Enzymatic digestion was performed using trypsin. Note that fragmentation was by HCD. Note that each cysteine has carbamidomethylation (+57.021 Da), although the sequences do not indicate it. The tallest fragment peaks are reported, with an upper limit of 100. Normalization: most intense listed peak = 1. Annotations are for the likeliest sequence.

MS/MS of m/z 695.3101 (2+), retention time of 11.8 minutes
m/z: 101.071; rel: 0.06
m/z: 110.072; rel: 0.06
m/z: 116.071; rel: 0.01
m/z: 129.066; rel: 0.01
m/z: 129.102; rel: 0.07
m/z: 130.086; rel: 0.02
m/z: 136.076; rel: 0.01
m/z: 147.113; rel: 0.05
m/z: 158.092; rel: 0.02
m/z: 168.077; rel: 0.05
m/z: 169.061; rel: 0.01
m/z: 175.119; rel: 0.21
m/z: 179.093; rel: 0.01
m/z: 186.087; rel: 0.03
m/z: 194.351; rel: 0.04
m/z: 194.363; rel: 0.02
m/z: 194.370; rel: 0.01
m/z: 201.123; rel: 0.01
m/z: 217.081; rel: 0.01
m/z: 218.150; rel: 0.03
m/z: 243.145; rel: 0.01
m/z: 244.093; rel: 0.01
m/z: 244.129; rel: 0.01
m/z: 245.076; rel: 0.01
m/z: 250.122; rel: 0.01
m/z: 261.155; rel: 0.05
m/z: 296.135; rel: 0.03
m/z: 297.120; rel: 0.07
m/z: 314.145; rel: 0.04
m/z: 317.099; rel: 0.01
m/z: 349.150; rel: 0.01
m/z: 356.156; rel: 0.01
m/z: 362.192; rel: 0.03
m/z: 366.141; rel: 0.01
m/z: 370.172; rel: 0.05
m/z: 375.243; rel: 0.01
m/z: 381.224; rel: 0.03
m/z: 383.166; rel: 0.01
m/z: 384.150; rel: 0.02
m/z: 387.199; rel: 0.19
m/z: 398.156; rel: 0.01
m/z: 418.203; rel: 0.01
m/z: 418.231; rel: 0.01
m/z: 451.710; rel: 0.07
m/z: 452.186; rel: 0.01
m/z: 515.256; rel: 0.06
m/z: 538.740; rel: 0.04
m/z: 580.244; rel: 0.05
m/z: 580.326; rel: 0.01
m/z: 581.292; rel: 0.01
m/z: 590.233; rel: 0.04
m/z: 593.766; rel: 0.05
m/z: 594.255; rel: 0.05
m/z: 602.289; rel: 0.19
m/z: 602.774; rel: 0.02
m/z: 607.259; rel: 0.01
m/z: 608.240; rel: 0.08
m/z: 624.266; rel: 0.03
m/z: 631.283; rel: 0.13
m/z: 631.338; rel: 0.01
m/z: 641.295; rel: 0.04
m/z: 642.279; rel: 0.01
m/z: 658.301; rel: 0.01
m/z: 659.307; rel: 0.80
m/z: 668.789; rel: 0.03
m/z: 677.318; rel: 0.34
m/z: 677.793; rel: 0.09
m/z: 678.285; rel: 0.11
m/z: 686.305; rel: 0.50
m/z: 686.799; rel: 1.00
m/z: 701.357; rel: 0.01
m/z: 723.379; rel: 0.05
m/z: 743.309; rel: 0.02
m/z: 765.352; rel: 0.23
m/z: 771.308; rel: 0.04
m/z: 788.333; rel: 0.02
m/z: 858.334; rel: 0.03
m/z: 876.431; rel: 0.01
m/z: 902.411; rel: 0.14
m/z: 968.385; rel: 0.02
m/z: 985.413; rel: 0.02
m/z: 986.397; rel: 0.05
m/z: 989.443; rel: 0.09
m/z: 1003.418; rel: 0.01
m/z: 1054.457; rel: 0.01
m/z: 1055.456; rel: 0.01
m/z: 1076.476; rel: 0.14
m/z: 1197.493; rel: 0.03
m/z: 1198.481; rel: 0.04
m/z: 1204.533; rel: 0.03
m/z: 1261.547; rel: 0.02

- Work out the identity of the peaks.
  y(1) +R: 175.119
y(3) +PD: 387.199
y(4) +Q: 515.256
y(5) +S: 602.289
y(6) +Y: 765.352
y(7) +H: 902.411
y(7)(2+): 451.710
y(8) +S: 989.443
y(9) +S: 1076.476
y(9)(2+): 538.740
y(10) +Q: 1204.533
y(10)(2+): 602.774
y(11) +G: 1261.547
y(11)(2+): 631.283
b(2) +QG: 186.087
b(3) +Q: 314.145
b(7): 788.333
b(9) +SQ: 1003.418
y(3)-NH3: 370.172
y(10)-H2O(2+): 593.766
y(10)-NH3(2+): 594.255
b(2)-H2O: 168.077
b(2)-NH3: 169.061
b(3)-H2O: 296.135
b(3)-NH3: 297.120
b(4)-H2O: 383.166
b(4)-NH3: 384.150
b(6)-H2O: 607.259
b(6)-NH3: 608.240
b(7)-NH3: 771.308
b(8)-NH3: 858.334
b(9)-H2O: 985.413
b(9)-NH3: 986.397
b(11)-H2O: 1197.493
b(11)-NH3: 1198.481
a(1): 101.071
a(2): 158.092
precursor-H2O(2+): 686.305
precursor-NH3(2+): 686.799
immonium H: 110.072
immonium Y: 136.076

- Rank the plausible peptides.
  QGQSSHYSQPDR
Estimated confidence: 0.99
Also possible: n/a

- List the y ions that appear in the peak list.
  y1, y3, y4, y5, y6, y7, y8, y9, y10 and y11.

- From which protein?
  Repetin (RPTN, Q6XPR3), residues 325 to 336.